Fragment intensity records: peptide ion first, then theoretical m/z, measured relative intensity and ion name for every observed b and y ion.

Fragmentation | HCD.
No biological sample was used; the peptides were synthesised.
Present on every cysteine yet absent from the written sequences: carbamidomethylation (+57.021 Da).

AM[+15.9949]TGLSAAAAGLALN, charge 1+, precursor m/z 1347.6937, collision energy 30
490.233 : 50.0 b5
648.302 : 35.7 b7
719.339 : 75.7 b8
790.376 : 62.8 b9
861.413 : 85.7 b10
918.435 : 100.0 b11
1031.519 : 48.6 b12

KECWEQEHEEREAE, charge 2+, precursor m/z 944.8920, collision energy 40
148.060 : 13.0 y1
258.145 : 19.0 b2
418.175 : 14.0 b3
504.241 : 53.0 y4
633.284 : 76.0 y5
762.326 : 60.0 y6
899.385 : 100.0 y7
990.399 : 12.0 b7
1028.428 : 45.0 y8
1156.487 : 54.0 y9
1285.529 : 30.0 y10
1471.608 : 13.0 y11

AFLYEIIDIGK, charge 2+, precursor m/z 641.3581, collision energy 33
147.113 : 10.0 y1
204.134 : 27.0 y2
219.113 : 100.0 b2
317.218 : 36.0 y3
332.197 : 34.0 b3
432.245 : 41.0 y4
545.329 : 29.0 y5
624.303 : 6.0 b5
658.413 : 40.0 y6
737.387 : 4.0 b6
787.456 : 58.0 y7
950.519 : 85.0 y8
1063.603 : 32.0 y9

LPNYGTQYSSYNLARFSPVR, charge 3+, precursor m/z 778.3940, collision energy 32
175.119 : 16.9 y1
211.144 : 15.4 b2
325.187 : 10.8 b3
371.240 : 3.1 y3
458.272 : 3.1 y4
488.250 : 4.6 b4
605.341 : 1.5 y5
611.838 : 1.5 y10^2+
655.354 : 9.2 y11^2+
698.870 : 23.1 y12^2+
780.402 : 32.3 y13^2+
844.431 : 24.6 y14^2+
894.955 : 33.8 y15^2+
923.466 : 100.0 y16^2+
1004.997 : 49.2 y17^2+
1062.019 : 50.8 y18^2+
1110.545 : 10.8 y19^2+

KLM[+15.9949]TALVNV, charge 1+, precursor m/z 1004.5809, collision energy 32
232.129 : 6.6 y2
242.186 : 6.6 b2
331.198 : 4.4 y3
389.222 : 29.7 b3
490.269 : 14.3 b4
561.307 : 57.1 b5
674.391 : 96.7 b6
773.459 : 100.0 b7
887.502 : 24.2 b8